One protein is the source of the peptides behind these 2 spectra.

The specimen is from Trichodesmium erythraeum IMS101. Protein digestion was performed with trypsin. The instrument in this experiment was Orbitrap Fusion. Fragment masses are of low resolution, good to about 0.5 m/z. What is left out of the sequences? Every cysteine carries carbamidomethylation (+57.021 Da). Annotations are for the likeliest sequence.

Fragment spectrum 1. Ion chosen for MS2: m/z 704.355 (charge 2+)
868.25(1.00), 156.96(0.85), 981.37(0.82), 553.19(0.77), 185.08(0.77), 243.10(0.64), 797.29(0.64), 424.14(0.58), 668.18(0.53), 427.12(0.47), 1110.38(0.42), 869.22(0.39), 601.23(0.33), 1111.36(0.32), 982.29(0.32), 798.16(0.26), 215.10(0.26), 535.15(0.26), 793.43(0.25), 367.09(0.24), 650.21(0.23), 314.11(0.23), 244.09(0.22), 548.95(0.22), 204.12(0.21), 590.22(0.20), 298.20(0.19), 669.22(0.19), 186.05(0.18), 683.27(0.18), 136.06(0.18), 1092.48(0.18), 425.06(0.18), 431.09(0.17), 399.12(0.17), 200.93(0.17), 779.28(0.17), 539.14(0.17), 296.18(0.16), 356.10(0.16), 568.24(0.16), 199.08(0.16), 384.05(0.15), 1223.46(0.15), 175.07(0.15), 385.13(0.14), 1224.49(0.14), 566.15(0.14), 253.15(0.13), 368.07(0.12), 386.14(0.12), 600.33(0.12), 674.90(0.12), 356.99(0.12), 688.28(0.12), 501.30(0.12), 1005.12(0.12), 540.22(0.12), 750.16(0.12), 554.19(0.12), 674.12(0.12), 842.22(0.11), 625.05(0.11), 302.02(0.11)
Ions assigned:
- Imm-Y, 136.06
- a2, 156.96
- b2, 185.08
- y2, 204.12
- b3, 298.20
- y3, 367.09
- y7++ or a4, 399.12
- y4, 424.14
- y4 iso1, 425.06
- b4, 427.12
- y5-H2O, 535.15
- b5, 540.22
- y5, 553.19
- y5 iso1, 554.19
- y6-H2O, 650.21
- y6, 668.18
- y6 iso1, 669.22
- y7-H2O, 779.28
- y7, 797.29
- y7 iso1, 798.16
- y8, 868.25
- y8 iso1, 869.22
- y9, 981.37
- y9 iso1, 982.29
- y10, 1110.38
- y10 iso1, 1111.36
- y11, 1223.46
- y11 iso1, 1224.49
Best candidate: AIIELAEDEGYGK
Estimated confidence: near certain
Alternative assignments: none close

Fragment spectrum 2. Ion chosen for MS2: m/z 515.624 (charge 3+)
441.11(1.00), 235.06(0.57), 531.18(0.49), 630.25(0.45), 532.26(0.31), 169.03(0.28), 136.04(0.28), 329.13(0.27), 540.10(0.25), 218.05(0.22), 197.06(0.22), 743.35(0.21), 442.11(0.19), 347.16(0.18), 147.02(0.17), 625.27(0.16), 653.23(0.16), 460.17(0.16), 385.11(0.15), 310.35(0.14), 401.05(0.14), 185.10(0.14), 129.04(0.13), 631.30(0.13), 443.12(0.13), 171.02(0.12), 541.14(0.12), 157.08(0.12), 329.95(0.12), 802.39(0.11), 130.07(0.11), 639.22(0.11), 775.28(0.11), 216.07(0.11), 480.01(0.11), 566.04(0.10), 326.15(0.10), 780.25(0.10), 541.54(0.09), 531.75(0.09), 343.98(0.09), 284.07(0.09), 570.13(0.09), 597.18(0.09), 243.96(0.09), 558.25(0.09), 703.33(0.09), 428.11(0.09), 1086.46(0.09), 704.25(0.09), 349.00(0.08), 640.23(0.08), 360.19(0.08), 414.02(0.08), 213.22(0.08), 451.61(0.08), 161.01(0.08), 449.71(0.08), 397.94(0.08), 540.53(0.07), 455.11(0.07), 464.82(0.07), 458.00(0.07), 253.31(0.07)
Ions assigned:
- y1-H2O, 129.04
- Imm-Y, 136.04
- y1, 147.02
- y2, 218.05
- a2, 235.06
- y3-H2O, 329.13
- y3, 347.16
- b3, 360.19
- b4-H2O, 441.11
- b4-H2O iso1, 442.11
- b8++, 458.00
- y4, 460.17
- y5, 531.18
- b5-H2O, 570.13
- y6, 630.25
- y6 iso1, 631.30
- b6, 703.33
- y7, 743.35
- b7, 802.39
- y10, 1086.46
Best candidate: VYPVEDVLVAIEAK
Estimated confidence: near certain
Alternative assignments: none close

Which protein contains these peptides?
Leucine--tRNA ligase (leuS, Q114V5).

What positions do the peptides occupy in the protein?
AIIELAEDEGYGK (401-413), VYPVEDVLVAIEAK (724-737).

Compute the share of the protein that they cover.
27 of 929 amino acid residues (3%).